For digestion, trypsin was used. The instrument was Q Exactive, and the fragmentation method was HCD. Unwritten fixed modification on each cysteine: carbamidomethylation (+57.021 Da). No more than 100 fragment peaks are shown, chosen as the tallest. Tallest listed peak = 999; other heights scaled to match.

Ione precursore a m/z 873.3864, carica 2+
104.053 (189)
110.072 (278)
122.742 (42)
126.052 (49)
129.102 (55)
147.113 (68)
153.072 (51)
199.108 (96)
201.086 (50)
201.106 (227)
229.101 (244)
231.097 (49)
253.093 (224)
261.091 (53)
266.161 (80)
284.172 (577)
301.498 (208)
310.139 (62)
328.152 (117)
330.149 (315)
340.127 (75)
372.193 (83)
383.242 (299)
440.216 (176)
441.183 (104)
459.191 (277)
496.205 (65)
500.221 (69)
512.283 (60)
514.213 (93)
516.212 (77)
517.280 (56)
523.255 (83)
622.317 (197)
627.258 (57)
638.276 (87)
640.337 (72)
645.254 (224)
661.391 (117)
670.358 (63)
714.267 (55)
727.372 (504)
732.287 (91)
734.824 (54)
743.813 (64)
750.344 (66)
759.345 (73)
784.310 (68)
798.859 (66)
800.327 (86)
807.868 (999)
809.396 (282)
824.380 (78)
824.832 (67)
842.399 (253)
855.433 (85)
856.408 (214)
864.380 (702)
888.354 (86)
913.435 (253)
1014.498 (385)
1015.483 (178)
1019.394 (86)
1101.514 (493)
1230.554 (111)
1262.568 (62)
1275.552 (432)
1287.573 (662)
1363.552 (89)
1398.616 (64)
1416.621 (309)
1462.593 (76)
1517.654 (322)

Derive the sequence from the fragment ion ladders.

Neutral mass 1744.758 Da (precursor m/z 873.3864, 2+).

The y ladder begins at 19.018 (water plus a proton) and is read from the C-terminus:
y1 147.113: +128.095 = K
y2 284.172: +137.059 = H
y3 383.242: +99.070 = V
y4 512.283: +129.041 = E
y6 670.358: +158.075 = tentatively A + S, or G + T, order unknown
y7 727.372: +57.014 = G
y8 842.399: +115.027 = D
y9 913.435: +71.036 = A
y10 1014.498: +101.063 = T
y11 1101.514: +87.016 = S
y12 1230.554: +129.040 = E
y13 1287.573: +57.019 = G
y14 1416.621: +129.048 = E
y15 1517.654: +101.033 = T
Beyond the last y ion, up to the whole peptide (MH+): 228.11 = tentatively D + L/I, or E + V, or M + P, order unknown

b ladder, starting at 1.007 for a proton, read from the N-terminus:
b2 229.101: +228.094 = tentatively D + L/I, or E + V, or M + P, or N + N, order unknown
b3 330.149: +101.048 = T
b4 459.191: +129.042 = E
b5 516.212: +57.021 = G
b6 645.254: +129.042 = E
b7 732.287: +87.033 = S
b ion 1019.394: +287.107 = tentatively T + W, order unknown
b ion 1462.593: +443.199 = an unresolved gap
Spacing between the final b ion and MH+ minus water: 265.16 = tentatively H + K, order unknown

Partial sequence: [228.094]TEGESTADG[158.075]EVHK.

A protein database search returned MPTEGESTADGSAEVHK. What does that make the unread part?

228.094 = MP (calculated 228.093)
158.075 = SA (calculated 158.069)
Whole peptide: calculated 1744.757 Da, measured 1744.758.

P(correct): 99%
What each peak is: M immonium (104.05); H immonium (110.07); y1-H2O (129.10); y1 (147.11); internal PT (199.11); internal AE (201.09); a2 (201.11); b2 (229.10); internal TE (231.10); y2-H2O (266.16); y2 (284.17); internal PTE-H2O (310.14); internal PTE (328.15); b3 (330.15); y3 (383.24); b4-H2O (441.18); b4 (459.19); y4 (512.28); internal PTEGE (514.21); b5 (516.21); b6 (645.25); y6 (670.36); b7-H2O (714.27); y7 (727.37); b7 (732.29); y15-H2O++ (750.34); y15++ (759.35); y16-H2O++ (798.86); b16++ (800.33); y16++ (807.87); y8-H2O (824.38); y8 (842.40); p-H2O++ (864.38); y9 (913.44); y10 (1014.50); b10 (1019.39); y11 (1101.51); y12 (1230.55); y13 (1287.57); b14 (1363.55); y14-H2O (1398.62); y14 (1416.62); b15 (1462.59); y15 (1517.65)